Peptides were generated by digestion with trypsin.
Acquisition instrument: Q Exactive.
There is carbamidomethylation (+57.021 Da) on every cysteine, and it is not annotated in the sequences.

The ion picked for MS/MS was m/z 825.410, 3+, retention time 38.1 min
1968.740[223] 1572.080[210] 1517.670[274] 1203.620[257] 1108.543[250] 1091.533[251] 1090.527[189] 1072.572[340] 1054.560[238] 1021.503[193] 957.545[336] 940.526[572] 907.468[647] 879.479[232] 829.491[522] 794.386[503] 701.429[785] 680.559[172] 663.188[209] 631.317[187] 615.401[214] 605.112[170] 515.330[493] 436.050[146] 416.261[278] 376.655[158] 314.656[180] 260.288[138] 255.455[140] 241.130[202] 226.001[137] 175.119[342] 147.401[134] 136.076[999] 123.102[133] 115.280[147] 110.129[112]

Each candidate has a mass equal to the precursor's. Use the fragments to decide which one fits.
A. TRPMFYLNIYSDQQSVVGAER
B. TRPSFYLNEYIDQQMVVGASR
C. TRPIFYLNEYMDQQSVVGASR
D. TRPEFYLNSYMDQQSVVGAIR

D. b and y ions that find a matching peak: 1 for A, 4 for B, 1 for C and 14 for D.

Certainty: 0.99
Fragment ions:
m/z 175.119: y1 +R
m/z 416.261: y4 +GAI
m/z 515.330: y5 +V
m/z 701.429: y7 +SV
m/z 829.491: y8 +Q
m/z 957.545: y9 +Q
m/z 1072.572: y10 +D
m/z 1203.620: y11 +M
m/z 631.317: b5
m/z 794.386: b6 +Y
m/z 907.468: b7 +L
m/z 1021.503: b8 +N
m/z 1108.543: b9 +S
m/z 1517.670: b12 +YMD
m/z 940.526: y9-NH3
m/z 1054.560: y10-H2O
m/z 241.130: b2-NH3
m/z 1090.527: b9-H2O
m/z 136.076: immonium Y
m/z 1091.533: b9-H2O isotope